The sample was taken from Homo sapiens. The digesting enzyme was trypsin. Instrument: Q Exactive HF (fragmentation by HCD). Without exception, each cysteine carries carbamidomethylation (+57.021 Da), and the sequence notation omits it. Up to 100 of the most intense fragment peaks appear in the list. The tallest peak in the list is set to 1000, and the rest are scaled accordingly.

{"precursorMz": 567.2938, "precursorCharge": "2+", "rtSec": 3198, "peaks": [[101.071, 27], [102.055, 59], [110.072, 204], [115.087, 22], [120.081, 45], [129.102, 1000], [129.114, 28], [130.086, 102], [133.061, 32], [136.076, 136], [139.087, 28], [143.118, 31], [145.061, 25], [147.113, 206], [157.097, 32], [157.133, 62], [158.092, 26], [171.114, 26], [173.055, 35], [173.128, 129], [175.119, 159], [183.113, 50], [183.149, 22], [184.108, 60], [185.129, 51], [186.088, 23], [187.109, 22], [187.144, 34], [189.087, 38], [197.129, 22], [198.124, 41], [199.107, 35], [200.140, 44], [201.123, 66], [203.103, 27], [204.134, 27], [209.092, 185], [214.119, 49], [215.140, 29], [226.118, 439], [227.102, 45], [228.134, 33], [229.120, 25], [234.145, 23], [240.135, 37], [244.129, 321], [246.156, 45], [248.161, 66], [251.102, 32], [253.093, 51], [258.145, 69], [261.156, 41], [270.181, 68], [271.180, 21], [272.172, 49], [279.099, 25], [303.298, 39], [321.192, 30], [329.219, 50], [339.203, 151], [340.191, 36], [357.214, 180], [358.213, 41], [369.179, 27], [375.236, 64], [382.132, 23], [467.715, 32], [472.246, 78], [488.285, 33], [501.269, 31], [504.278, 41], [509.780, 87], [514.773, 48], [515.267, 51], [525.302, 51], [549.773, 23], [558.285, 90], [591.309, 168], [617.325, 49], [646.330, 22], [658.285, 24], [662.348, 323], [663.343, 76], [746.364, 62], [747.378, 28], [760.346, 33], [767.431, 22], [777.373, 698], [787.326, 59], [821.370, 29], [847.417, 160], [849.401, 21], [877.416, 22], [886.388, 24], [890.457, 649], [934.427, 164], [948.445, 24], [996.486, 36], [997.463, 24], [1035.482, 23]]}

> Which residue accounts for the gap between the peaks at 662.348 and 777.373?
The spacing of 115.025 matches aspartate (D), whose residue mass is 115.027.

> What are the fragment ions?
y(1) = 175.119; y(3) = 375.236; y(4) = 504.278; y(5) = 591.309; y(6) = 662.348; y(7) = 777.373; y(8) = 890.457; y(9)^2 = 509.780; b(2) = 244.129; b(3) = 357.214; y(1)-NH3 = 158.092; y(3)-NH3 = 358.213; y(7)-NH3 = 760.346; y(9)-NH3^2 = 501.269; b(2)-H2O = 226.118; b(2)-NH3 = 227.102; b(3)-H2O = 339.203; a(3) = 329.219; p-H2O^2 = 558.285; int. SL-CO = 173.128; int. SL-H2O = 183.113; int. SL = 201.123; int. LD = 229.120; Imm-E = 102.055; Imm-R = 129.114

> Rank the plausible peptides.
DKLDASESLR
Conf.: 0.99

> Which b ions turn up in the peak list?
b2 and b3.